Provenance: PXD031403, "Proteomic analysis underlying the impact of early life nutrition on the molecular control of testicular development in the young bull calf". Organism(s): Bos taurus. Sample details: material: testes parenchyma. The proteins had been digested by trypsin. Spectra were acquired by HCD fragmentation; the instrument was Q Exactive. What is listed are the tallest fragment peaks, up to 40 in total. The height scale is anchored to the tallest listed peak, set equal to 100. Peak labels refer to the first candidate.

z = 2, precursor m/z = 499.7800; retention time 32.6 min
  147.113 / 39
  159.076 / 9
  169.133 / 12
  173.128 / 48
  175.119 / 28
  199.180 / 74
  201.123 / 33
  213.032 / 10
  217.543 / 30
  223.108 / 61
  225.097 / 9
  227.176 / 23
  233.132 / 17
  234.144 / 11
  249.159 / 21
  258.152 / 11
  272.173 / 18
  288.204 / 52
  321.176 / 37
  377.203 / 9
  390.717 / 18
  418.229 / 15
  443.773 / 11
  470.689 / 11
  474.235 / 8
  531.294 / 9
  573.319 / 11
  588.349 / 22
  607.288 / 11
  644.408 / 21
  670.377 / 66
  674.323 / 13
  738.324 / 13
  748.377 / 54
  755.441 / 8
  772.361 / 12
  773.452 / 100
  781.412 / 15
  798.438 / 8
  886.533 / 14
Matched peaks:
* 670.38 = y6
* 173.13 = a2
* 147.11 = y1
* 201.12 = b2
* 390.72 = y7-H2O^2
* 781.41 = y7-NH3
* 573.32 = y5
* 377.20 = y3
* 798.44 = y7
What it could be:
* SLQPPVTEK, almost certain
Chemical formula: C44H75N11O15; Theoretical neutral mass: 997.5444 Da; Error: +1.0 ppm; Matched intensity: 25%; Bonds covered: 5 of 8; Protein: Nuclear pore complex protein Nup214 (NUP214, F1MH31); Protein positions: 729-737; Precursor neutral mass: 997.545 Da; Order not shown by the fragments: S1-L2, P5-V6, T7-E8